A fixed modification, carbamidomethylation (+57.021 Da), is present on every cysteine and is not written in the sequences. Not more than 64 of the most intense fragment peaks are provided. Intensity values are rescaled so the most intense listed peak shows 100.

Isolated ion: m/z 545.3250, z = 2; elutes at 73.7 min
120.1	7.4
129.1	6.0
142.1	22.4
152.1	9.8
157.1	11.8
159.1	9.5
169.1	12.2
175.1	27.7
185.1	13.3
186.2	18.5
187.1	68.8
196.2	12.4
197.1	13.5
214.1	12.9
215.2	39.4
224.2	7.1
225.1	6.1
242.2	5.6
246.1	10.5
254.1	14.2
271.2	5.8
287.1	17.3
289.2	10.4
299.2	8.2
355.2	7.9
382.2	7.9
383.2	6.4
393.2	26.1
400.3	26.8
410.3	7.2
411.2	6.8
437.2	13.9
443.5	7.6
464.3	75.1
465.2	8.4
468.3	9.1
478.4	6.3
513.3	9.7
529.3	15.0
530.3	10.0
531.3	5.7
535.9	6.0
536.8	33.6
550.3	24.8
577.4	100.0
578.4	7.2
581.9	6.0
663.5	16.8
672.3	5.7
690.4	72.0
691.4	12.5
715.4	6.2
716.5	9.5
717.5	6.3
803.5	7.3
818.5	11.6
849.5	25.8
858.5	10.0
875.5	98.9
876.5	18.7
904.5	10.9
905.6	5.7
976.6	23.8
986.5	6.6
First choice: LTGQLLAFAR [high]
Elemental formula: C50H84N14O13 | Error: +1.1 ppm | Share of listed intensity explained: 62% | Neutral mass: 1088.635 Da | Stretches of unproven order: none
Annotation: y5 = 577.4, y8 = 875.5, y4 = 464.3, y6 = 690.4, a2 = 187.1, b2 = 215.2, y1 = 175.1, b4 = 400.3, y3 = 393.2, y9 = 976.6, y8 isotope = 876.5, b3-H2O = 254.1, b2-H2O = 197.1, y6 isotope = 691.4, y1-H2O = 157.1, y7 = 818.5, y2 = 246.1, y5++ = 289.2, y8-NH3 = 858.5, b5 = 513.3, y4 isotope = 465.2, b4-H2O = 382.2, imm. F = 120.1, y5 isotope = 578.4

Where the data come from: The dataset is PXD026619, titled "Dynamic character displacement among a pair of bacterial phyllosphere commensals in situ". Organisms in this study: Rhizobium sp. Leaf68 and Sphingomonas sp. Leaf257. The proteins were cleaved with trypsin. Spectra were recorded on Orbitrap Fusion using HCD fragmentation. The fragment scans are low resolution (about ±0.5 m/z).